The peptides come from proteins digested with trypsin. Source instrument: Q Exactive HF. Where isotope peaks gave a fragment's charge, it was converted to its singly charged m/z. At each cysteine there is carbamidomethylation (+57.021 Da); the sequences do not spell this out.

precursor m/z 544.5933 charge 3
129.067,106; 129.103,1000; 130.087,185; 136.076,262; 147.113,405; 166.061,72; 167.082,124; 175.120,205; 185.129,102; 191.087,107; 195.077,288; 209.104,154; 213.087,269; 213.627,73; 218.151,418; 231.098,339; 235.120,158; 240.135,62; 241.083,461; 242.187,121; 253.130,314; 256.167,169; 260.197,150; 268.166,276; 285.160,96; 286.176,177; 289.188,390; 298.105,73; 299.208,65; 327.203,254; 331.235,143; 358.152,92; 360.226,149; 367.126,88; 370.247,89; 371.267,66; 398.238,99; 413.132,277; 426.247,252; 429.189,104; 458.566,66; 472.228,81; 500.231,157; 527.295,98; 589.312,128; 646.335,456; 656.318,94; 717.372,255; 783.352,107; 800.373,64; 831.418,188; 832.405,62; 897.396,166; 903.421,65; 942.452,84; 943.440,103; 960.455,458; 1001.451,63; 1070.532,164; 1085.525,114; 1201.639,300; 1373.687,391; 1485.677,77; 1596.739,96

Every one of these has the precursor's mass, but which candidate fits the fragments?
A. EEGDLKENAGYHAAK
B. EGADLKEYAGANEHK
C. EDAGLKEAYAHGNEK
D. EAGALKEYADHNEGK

It is A, EEGDLKENAGYHAAK. Tally of matched b and y ions: 13 for A, 2 for B, 2 for C and 2 for D.

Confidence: 0.99
Ion assignments: 129.067 internal AG, 129.103 y(1)-18, 130.087 y(1)-17, 136.076 imm(Y), 147.113 y(1), 209.104 internal HA, 213.627 y(4)(2+), 218.151 y(2), 231.098 a(2), 241.083 b(2)-18, 242.187 internal LK, 289.188 y(3), 298.105 b(3)-18, 358.152 internal GYH, 413.132 b(4)-18, 426.247 y(4), 429.189 internal AGYH, 458.566 y(13)(3+), 589.312 y(5), 646.335 y(6), 717.372 y(7), 783.352 b(7)-18, 831.418 y(8), 897.396 b(8)-18, 942.452 y(9)-18, 943.440 y(9)-17, 960.455 y(9), 1201.639 y(11), 1373.687 y(13), 1485.677 b(14)